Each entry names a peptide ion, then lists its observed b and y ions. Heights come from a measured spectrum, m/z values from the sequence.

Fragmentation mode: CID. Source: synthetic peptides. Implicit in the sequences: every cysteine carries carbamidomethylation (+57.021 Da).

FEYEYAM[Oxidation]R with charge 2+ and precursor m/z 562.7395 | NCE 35
848.361 1000 = y6
277.118 500 = b2
685.297 250 = y5
556.255 220 = y4
440.182 140 = b3
393.191 130 = y3
424.684 130 = y6++
278.631 50 = y4++
732.288 50 = b5
322.154 40 = y2
950.360 30 = b7
977.403 30 = y7
489.205 20 = y7++
569.224 20 = b4
803.325 20 = b6
175.119 10 = y1

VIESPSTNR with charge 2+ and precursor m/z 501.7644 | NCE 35
790.369 1000 = y7
661.326 470 = y6
213.160 450 = b2
574.294 410 = y5
429.234 200 = b4
342.202 180 = b3
175.119 120 = y1
395.688 110 = y7++
287.651 90 = y5++
452.230 80 = y8++
828.410 60 = b8
289.162 40 = y2
390.210 30 = y3
477.242 30 = y4
331.167 20 = y6++
714.367 20 = b7
526.287 10 = b5

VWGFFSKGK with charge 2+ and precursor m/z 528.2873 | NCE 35
770.420 1000 = y7
478.753 320 = y8++
286.155 240 = b2
566.330 120 = y5
713.398 70 = y6
343.176 60 = b3
419.261 40 = y4
490.245 40 = b4
909.462 40 = b8
956.499 40 = y8
385.713 30 = y7++
637.313 20 = b5
852.440 20 = b7
204.134 10 = y2
332.229 10 = y3

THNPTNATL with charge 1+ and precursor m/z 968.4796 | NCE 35
616.330 1000 = y6
736.337 660 = b7
837.385 510 = b8
730.373 490 = y7
665.300 190 = b6
353.157 120 = b3
551.257 60 = b5
867.432 40 = y8
450.210 30 = b4
519.277 20 = y5
418.230 10 = y4

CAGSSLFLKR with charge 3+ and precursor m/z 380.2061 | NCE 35
454.272 1000 = y8++
489.790 110 = y9++
232.075 90 = b2
425.761 70 = y7++
416.298 60 = y3
282.187 50 = y4++
563.366 50 = y4
303.214 30 = y2
175.119 20 = y1
338.729 20 = y5++
463.161 20 = b5
576.245 10 = b6